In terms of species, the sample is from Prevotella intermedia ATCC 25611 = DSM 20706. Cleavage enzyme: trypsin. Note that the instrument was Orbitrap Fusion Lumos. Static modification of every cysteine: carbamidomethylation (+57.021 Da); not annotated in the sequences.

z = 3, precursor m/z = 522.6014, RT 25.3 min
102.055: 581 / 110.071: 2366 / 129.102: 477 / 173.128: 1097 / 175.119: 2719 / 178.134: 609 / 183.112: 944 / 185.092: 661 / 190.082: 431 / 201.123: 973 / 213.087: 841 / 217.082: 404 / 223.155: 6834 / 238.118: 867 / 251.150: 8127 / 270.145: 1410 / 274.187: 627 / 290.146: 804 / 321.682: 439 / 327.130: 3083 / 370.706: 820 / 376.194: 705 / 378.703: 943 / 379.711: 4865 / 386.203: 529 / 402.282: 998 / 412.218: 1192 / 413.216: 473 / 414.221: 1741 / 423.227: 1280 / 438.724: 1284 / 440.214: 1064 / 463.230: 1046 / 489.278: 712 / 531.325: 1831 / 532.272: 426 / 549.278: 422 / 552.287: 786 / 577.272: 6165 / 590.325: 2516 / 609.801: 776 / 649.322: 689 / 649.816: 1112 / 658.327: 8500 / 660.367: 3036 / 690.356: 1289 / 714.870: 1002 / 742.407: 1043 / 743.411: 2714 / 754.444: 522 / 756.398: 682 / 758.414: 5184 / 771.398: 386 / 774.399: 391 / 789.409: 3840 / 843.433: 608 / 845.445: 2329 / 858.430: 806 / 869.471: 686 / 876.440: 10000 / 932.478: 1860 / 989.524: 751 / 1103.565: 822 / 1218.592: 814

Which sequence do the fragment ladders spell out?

Neutral mass 1564.782 Da (precursor m/z 522.6014, 3+).

y series, reading in from the C-terminus, initial value water plus a proton (19.018):
y1 175.119: +156.101 = R
y2 274.187: +99.068 = V
y3 402.282: +128.095 = K
y4 531.325: +129.043 = E
y5 660.367: +129.042 = E
y6 789.409: +129.042 = E
y7 876.440: +87.031 = S
y8 989.524: +113.084 = L/I
y9 1103.565: +114.041 = N
y10 1218.592: +115.027 = D
Subtracting the last y ion from MH+: 347.20 = residues not identified by this step

b ions: N-terminus first, starting mass one proton (1.007):
b2 251.150: +250.143 = possibly H + L/I (order not shown)
b4 463.230: +212.080 = possibly D + P (order not shown)
b5 577.272: +114.042 = N
b6 690.356: +113.084 = L/I

From b 251.150, y 1218.592 and the neutral mass: 97.05 = P

Reading, N- to C-terminus: {250.143}PDNLSEEEKVR (unresolved stretches are given as masses). Any L could be I.

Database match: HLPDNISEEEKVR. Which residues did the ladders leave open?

The gap of 250.143 is HL, calculated 250.143.
Its calculated mass is 1564.785 Da, and the precursor gives 1564.782.

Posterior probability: 0.99
Matched peaks: 876.440 [y7]; 658.327 [y11^2+]; 251.150 [b2]; 223.155 [a2]; 577.272 [b5]; 789.409 [y6]; 327.130 [PDN internal]; 660.367 [y5]; 175.119 [y1]; 110.071 [Imm-H]; 531.325 [y4]; 690.356 [b6]; 438.724 [y7^2+]; 649.816 [y11-NH3^2+]; 440.214 [LPDN internal]; 463.230 [b4]; 714.870 [y12^2+]; 402.282 [y3]; 213.087 [PD internal]; 1103.565 [y9]; 1218.592 [y10]; 858.430 [y7-H2O]; 552.287 [y9^2+]; 609.801 [y10^2+]; 989.524 [y8]; 649.322 [y11-H2O^2+]; 185.092 [PD-CO internal]; 274.187 [y2]; 102.055 [Imm-E]; 386.203 [y6-H2O^2+]; 321.682 [y5-H2O^2+]; 549.278 [a5]; 217.082 [SE internal]; 771.398 [y6-H2O]
Likely co-fragmented peptide: LSSPATLNSR [z=2] - 201.123 [b2]; 376.194 [y3]; 489.278 [y4]; 590.325 [y5]; 758.414 [y7]; 845.445 [y8]; 932.478 [y9]